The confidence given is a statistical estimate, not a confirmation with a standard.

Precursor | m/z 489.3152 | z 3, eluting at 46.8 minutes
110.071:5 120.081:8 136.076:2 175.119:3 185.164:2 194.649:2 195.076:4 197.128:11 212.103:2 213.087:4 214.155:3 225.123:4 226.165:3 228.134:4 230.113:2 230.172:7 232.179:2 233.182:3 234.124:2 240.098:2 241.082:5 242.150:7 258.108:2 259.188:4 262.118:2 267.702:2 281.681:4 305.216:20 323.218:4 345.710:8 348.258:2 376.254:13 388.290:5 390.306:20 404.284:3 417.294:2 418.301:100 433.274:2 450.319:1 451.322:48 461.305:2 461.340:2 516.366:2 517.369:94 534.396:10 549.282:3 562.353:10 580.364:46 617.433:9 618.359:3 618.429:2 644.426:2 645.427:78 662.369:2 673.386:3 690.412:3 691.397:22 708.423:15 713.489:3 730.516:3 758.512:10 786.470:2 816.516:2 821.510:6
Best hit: [+304.2071]-LVQLQEK[+304.2071], 60%; or [+304.2071]-IVQLQEK[+304.2071], 35%
Precursor neutral mass: 1464.924 Da
Annotation (top candidate):
- 451.322: y1
- 226.165: y1²⁺
- 580.364: y2
- 708.423: y3
- 821.510: y4
- 418.301: b1
- 517.369: b2
- 645.427: b3
- 758.512: b4
- 562.353: y2-H2O
- 281.681: y2-H2O²⁺
- 690.412: y3-H2O
- 691.397: y3-NH3
- 345.710: y3-H2O²⁺
- 390.306: a1
- 617.433: a3
- 730.516: a4
- 214.155: int. QL-CO
- 228.134: int. VQ
- 230.113: int. QE-CO
- 240.098: int. QE-H2O
- 242.150: int. QL
- 258.108: int. QE
- 305.216: intact tag

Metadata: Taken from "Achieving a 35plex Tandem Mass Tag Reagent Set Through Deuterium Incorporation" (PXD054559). In terms of species, the sample is from Homo sapiens. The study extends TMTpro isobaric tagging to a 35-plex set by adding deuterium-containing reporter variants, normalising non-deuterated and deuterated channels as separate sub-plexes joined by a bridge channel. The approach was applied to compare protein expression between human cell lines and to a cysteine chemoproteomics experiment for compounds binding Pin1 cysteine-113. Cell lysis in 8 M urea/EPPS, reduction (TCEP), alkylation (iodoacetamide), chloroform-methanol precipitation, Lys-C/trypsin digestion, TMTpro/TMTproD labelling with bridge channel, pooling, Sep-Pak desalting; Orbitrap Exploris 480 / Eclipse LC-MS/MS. Conditions of this sample: material: cells. Proteins were subjected to digestion with trypsin. MS2 fragmentation method: HCD.